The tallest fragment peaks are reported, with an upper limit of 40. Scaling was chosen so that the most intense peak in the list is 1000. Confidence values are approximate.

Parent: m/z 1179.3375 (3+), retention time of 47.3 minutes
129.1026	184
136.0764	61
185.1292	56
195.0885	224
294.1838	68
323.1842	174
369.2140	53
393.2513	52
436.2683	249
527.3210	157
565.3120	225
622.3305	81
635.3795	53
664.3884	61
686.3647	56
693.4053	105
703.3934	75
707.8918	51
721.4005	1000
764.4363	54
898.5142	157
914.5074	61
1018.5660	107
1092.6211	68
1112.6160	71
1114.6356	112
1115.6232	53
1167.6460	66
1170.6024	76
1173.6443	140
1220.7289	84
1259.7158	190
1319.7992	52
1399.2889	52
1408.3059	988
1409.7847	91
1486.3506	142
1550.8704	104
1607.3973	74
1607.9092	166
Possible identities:
1. GHKIEGVPSLPLVVNAEFESLVKTKEVLEVFK, 99%
Chemical formula: C164H267N39O47 | Monoisotopic mass: 3534.9702 Da | Backbone bonds with an ion: 15 of 31 | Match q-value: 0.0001 | Organism: Methanococcus maripaludis | Neutral mass: 3534.991 Da | Order not fixed by the main ion series: G1-H2, P8-L10, L12-V13, V14-E17, F18-L21, K23-V27, L28-E29, F31-K32
Matched peaks: y1-H2O+ 129.1026; b2+ 195.0885; y2+ 294.1838; b3+ 323.1842; y3+ 393.2513; b4+ 436.2683; b5+ 565.3120; b6+ 622.3305; y5+ 635.3795; b13++ 664.3884; a7+ 693.4053; b7-H2O+ 703.3934; b7+ 721.4005; y15++ 898.5142; b10+ 1018.5660; y30+++ 1114.6356; b11+ 1115.6232; y10+ 1220.7289; y22++ 1259.7158; y11+ 1319.7992; y25-H2O++ 1399.2889; y25++ 1408.3059; y27++ 1486.3506; y28++ 1550.8704; y29++ 1607.3973; y29++ iso1 1607.9092

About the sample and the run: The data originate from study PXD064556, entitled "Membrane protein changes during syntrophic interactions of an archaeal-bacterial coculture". Organisms in this study: Nitratidesulfovibrio vulgaris str. Hildenborough and Methanococcus maripaludis S2. The sample: treatment: monoculture; material: whole cells; medium: CCMA medium, anaerobic, 37 °C; time: stationary phase. Enzyme used for proteolysis: trypsin. Spectra from Orbitrap Exploris 480, fragmentation method HCD.